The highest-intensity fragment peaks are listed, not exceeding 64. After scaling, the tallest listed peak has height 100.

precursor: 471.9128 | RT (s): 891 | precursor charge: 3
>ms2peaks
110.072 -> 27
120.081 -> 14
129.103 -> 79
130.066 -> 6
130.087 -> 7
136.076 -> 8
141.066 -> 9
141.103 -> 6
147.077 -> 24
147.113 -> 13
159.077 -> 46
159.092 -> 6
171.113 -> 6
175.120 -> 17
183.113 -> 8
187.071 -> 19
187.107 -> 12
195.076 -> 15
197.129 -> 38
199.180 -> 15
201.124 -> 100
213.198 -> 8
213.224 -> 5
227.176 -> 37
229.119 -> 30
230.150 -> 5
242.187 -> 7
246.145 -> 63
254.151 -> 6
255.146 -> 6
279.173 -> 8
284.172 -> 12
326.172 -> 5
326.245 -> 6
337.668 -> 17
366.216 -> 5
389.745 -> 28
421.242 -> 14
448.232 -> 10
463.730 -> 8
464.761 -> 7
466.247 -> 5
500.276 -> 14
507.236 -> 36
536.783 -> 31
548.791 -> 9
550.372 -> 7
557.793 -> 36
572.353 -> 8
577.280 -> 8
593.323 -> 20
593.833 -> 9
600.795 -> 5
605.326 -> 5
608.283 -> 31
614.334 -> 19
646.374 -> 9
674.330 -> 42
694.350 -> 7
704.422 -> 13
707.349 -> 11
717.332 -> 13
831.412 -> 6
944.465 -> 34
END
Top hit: DAIDASHGLLHHK
Assignment confidence: 99%
Modified residues: none
Theoretical neutral mass: 1412.7161 Da
Precursor error: +0.4 ppm
Intensity explained: 28%
Species: Danio rerio
Measured neutral mass: 1412.717 Da
Peak labels:
mz,ion
110.072,imm(H)
129.103,y1-H2O
130.087,y1-NH3
147.113,y1
159.077,a2
187.071,b2
284.172,y2
421.242,y7++
464.761,y8++
500.276,y9++
548.791,y10-H2O++
557.793,y10++
605.326,y11-H2O++
614.334,y11++
704.422,y6

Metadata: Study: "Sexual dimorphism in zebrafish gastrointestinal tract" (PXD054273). Biological source: Danio rerio. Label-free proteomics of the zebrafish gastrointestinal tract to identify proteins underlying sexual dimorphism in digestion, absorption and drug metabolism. Experimental condition: material: gastrointestinal tract. The digesting enzyme was trypsin. MS2 spectra: HCD, acquired on Q Exactive HF.